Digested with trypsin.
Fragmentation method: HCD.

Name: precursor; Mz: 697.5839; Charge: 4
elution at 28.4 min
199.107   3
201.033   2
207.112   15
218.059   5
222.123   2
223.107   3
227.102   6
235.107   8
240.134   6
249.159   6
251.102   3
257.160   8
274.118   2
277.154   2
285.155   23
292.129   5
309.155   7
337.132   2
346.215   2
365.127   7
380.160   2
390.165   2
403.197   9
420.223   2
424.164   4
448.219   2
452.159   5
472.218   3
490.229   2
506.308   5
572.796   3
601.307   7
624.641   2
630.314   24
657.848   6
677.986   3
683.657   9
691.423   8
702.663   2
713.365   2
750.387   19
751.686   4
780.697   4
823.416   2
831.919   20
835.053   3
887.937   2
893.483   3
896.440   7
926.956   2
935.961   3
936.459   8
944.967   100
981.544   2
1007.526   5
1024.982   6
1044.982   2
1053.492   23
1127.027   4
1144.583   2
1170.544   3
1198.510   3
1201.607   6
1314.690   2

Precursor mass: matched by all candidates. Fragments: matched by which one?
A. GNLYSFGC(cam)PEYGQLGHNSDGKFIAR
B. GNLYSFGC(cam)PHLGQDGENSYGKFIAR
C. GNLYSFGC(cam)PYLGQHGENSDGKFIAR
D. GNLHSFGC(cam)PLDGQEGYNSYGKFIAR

The answer is GNLYSFGC(cam)PEYGQLGHNSDGKFIAR, option A. How many b and y ions does each candidate match? 27 for A, 17 for B, 19 for C and 6 for D.

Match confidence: confident
Peak labels:
ion	m/z
PE-CO internal	199.11
SF-CO internal	207.11
GC(cam) internal	218.06
YS-CO internal	223.11
PE internal	227.10
SF internal	235.11
LY-CO internal	249.16
YS internal	251.10
a(3)	257.16
SFG-H2O internal	274.12
LY internal	277.15
b(3)	285.16
SFG internal	292.13
y(6)²⁺	346.22
FGC(cam) internal	365.13
PEY internal	390.17
a(4)	420.22
b(4)	448.22
SFGC(cam) internal	452.16
y(4)	506.31
y(10)²⁺	572.80
y(11)²⁺	601.31
y(17)³⁺	630.31
y(12)²⁺	657.85
y(18)³⁺	683.66
y(6)	691.42
y(19)³⁺	702.66
y(13)-NH3²⁺	713.37
y(14)²⁺	750.39
y(20)³⁺	751.69
y(21)³⁺	780.70
y(15)²⁺	831.92
y(22)³⁺	835.05
y(8)	893.48
y(16)²⁺	896.44
y(17)-H2O²⁺	935.96
y(17)-NH3²⁺	936.46
y(17)²⁺	944.97
y(9)	1007.53
y(18)²⁺	1024.98
y(19)-NH3²⁺	1044.98
y(19)²⁺	1053.49
y(20)²⁺	1127.03
y(10)	1144.58
y(21)²⁺	1170.54
y(11)	1201.61
y(12)	1314.69